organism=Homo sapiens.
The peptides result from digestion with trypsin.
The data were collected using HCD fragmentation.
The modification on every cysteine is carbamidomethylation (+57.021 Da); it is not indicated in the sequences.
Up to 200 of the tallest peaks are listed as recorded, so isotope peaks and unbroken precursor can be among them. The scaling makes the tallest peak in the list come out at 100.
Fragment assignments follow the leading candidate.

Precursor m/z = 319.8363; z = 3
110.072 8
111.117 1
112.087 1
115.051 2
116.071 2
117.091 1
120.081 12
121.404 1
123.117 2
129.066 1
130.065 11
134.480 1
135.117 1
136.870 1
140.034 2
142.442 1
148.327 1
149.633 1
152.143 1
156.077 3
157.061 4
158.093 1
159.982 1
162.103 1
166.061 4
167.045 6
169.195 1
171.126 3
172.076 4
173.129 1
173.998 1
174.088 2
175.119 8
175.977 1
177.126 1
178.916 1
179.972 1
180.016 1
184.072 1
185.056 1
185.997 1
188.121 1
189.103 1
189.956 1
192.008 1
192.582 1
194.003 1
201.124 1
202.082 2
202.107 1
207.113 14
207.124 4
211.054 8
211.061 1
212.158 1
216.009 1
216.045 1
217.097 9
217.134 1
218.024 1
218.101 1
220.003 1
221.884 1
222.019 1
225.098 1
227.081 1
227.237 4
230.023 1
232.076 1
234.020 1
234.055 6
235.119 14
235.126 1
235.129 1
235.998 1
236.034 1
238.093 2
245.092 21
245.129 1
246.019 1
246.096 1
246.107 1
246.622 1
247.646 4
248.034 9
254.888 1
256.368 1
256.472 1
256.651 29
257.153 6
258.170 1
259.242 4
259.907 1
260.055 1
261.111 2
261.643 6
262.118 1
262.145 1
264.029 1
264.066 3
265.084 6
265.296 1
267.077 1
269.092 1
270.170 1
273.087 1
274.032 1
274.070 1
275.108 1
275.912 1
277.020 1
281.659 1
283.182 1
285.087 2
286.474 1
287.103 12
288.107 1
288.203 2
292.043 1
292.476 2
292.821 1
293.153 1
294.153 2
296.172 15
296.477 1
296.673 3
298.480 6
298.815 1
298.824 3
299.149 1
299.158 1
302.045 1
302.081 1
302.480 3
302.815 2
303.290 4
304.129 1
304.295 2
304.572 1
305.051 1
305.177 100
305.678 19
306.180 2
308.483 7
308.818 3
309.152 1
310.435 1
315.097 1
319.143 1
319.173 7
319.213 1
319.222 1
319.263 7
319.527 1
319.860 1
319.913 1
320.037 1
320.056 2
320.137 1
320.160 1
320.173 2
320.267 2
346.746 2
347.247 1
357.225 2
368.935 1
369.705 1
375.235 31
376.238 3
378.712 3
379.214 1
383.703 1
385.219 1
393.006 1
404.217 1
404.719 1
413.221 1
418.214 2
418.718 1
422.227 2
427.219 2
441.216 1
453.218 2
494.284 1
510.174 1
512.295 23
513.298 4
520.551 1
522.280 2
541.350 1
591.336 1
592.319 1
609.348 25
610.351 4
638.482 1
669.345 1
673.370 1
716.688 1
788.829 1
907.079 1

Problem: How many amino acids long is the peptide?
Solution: It has 8 residues.

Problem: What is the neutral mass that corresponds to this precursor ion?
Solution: Taking the proton mass 1.00728 off the m/z and then multiplying by 3 gives 956.487 Da.

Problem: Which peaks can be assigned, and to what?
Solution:
| m/z | ion |
|---|---|
| 175.12 | y1 |
| 288.20 | y2 |
| 375.24 | y3 |
| 188.12 | y3 2+ |
| 512.30 | y4 |
| 256.65 | y4 2+ |
| 609.35 | y5 |
| 305.18 | y5 2+ |
| 378.71 | y6 2+ |
| 422.23 | y7 2+ |
| 202.08 | b2 |
| 158.09 | y1-NH3 |
| 357.23 | y3-H2O |
| 494.28 | y4-H2O |
| 247.65 | y4-H2O 2+ |
| 591.34 | y5-H2O |
| 592.32 | y5-NH3 |
| 296.17 | y5-H2O 2+ |
| 369.71 | y6-H2O 2+ |
| 413.22 | y7-H2O 2+ |
| 184.07 | b2-H2O |
| 185.06 | b2-NH3 |
| 174.09 | a2 |
| 173.13 | internal-SL-CO |
| 201.12 | internal-SL |
| 207.12 | internal-PH-CO |
| 217.13 | internal-FP-CO |
| 225.10 | internal-HS |
| 235.12 | internal-PH |
| 245.13 | internal-FP |
| 110.07 | imm H |
| 112.09 | imm R-NH3 |
| 120.08 | imm F |
| 257.15 | y4 2+ isotope |
| 296.67 | y5-H2O 2+ isotope |
| 305.68 | y5 2+ isotope |
| 306.18 | y5 2+ 2nd isotope |
| 376.24 | y3 isotope |
| 379.21 | y6 2+ isotope |
| 513.30 | y4 isotope |
| 610.35 | y5 isotope |

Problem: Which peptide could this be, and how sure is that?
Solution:
- NSFPHSLR (near certain)

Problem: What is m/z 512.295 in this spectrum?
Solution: The ion at m/z 512.295 is y4, corresponding to the last 4 residues (HSLR), charge 1+.

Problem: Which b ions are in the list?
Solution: b2.

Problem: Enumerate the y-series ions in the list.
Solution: y1, y2, y3, y4, y5, y6 and y7.